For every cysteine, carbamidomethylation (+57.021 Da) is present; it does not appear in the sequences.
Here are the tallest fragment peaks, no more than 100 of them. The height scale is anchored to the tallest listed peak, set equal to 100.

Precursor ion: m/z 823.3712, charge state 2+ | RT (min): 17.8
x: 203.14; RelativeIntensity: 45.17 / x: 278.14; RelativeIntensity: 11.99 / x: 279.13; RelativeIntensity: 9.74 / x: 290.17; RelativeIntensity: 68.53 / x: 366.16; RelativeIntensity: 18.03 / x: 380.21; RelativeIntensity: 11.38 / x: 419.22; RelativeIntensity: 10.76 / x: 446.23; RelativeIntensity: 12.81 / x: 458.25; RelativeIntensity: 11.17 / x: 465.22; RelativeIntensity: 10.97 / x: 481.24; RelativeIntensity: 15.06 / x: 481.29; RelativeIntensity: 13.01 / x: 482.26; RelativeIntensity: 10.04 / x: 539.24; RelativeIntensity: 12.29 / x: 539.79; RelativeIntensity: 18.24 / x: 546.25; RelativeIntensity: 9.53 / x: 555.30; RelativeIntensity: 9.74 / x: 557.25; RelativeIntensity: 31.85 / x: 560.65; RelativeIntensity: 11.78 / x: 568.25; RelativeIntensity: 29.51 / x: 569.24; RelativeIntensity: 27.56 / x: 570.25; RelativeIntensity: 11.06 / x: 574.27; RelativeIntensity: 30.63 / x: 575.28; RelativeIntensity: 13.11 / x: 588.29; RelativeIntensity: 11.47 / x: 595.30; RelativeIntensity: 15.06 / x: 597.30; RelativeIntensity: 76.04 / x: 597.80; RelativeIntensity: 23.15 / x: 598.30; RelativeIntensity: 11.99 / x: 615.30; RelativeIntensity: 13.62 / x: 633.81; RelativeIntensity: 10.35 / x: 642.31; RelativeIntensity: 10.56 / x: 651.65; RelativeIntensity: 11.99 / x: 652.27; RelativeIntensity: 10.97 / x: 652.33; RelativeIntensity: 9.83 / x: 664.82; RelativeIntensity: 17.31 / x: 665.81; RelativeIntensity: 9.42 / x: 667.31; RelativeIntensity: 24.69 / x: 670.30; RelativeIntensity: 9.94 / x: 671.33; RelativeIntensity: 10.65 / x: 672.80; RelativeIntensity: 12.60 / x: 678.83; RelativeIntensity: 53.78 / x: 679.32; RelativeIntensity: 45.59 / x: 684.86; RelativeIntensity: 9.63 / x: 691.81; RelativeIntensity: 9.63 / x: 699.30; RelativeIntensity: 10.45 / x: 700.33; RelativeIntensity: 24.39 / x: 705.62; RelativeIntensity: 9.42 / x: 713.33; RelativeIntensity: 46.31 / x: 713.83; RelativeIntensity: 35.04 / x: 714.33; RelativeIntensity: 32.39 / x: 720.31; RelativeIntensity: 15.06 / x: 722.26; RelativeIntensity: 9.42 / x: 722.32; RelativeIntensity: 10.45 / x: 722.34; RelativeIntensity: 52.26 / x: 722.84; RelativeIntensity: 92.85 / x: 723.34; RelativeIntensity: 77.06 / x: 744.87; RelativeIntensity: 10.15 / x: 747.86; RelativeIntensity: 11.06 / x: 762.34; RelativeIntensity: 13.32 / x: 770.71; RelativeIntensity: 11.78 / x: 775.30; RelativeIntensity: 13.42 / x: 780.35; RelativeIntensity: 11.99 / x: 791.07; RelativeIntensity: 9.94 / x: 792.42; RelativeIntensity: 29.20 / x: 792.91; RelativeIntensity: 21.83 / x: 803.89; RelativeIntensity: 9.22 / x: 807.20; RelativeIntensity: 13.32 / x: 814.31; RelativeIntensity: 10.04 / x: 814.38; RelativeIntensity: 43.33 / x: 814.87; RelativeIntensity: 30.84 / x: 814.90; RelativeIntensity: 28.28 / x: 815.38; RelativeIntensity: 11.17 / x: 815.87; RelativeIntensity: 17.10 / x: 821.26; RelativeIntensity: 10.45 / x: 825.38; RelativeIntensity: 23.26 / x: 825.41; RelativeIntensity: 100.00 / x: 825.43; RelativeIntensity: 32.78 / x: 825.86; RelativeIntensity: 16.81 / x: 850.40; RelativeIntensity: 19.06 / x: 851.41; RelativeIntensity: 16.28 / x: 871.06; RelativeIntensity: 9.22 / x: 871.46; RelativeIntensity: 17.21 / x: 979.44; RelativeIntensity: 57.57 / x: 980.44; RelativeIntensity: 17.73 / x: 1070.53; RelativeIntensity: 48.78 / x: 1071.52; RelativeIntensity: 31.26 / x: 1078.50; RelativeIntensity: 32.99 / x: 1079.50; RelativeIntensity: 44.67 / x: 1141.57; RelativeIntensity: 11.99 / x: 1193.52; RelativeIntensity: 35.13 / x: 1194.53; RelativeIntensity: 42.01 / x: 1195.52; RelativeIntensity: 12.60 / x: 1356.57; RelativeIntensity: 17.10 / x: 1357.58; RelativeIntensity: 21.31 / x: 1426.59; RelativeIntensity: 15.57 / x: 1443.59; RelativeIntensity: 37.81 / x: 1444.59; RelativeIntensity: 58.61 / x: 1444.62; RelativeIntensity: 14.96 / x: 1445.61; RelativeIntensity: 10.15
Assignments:
203.14  y2
290.17  y3
568.25  y5
667.31  y6
481.24  b4
595.30  b5
652.27  b6
850.40  b8
979.44  b9
1078.50  b10
1193.52  b11
597.30  b11(2+)
1356.57  b12
678.83  b12(2+)
1443.59  b13
722.34  b13(2+)
1426.59  b13-NH3
814.38  parent-H2O(2+)
980.44  b9 M+1
Top candidate: HITENGPTEVDYSPS (0.99)
Error: +0.7 ppm; Explained intensity: 29%; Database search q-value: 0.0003; Species: Homo sapiens; Termini: one end was not made by the enzyme; Stretches of unproven order: H1-E4, P7-T8, P14-S15

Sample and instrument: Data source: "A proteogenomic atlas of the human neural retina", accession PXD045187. Sample source (organism): Homo sapiens. Sample details: material: neural retina; clinical group: healthy (no visual impairment). Proteolysis was carried out with chymotrypsin. Measured on timsTOF Pro 2. MS2 resolution: low (0.5 m/z tolerance).